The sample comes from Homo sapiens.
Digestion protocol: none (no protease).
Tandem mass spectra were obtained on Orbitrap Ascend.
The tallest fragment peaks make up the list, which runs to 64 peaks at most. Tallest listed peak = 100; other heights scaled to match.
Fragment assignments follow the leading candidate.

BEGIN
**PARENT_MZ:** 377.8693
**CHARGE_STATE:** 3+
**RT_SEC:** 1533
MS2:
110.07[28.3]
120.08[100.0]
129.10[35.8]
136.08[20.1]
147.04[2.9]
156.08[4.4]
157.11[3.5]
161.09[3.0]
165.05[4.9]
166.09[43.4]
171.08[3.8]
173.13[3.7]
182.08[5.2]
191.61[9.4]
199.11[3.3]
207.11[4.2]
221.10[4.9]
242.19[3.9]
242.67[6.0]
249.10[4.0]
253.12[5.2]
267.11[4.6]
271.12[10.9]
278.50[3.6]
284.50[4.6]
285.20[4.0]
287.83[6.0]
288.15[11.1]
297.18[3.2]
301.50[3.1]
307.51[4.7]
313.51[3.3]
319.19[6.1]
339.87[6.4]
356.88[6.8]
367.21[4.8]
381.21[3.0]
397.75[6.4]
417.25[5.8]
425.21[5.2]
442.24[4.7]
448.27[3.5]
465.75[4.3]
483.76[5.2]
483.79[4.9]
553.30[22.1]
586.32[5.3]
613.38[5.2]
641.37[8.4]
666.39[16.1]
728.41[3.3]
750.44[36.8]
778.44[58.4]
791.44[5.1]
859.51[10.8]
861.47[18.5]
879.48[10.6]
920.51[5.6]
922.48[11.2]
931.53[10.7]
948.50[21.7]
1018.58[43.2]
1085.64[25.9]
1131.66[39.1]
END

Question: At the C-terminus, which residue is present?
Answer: Phenylalanine (F)

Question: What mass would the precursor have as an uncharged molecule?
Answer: The expression (m/z − 1.00728) × 3 evaluates to 1130.586 Da.

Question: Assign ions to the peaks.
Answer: imm. H = 110.07, imm. F = 120.08, y1 = 166.09, b3-NH3^2 = 191.61, internal-EH-H2O = 249.10, y2 = 253.12, internal-EH = 267.11, b2 = 285.20, b6-NH3^2 = 381.21, b8^2 = 483.76, a5 = 613.38, b5 = 641.37, a6 = 750.44, b6 = 778.44, b7-H2O = 861.47, b7 = 879.48, b8-H2O = 948.50

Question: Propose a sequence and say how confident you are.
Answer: RKNLEHTSF (confident, 99%)

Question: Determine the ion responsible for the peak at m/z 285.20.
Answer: m/z 285.20 is b2: the first 2 residues (RK), charge 1+.

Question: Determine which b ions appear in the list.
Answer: b2, b5, b6, b7 and b8.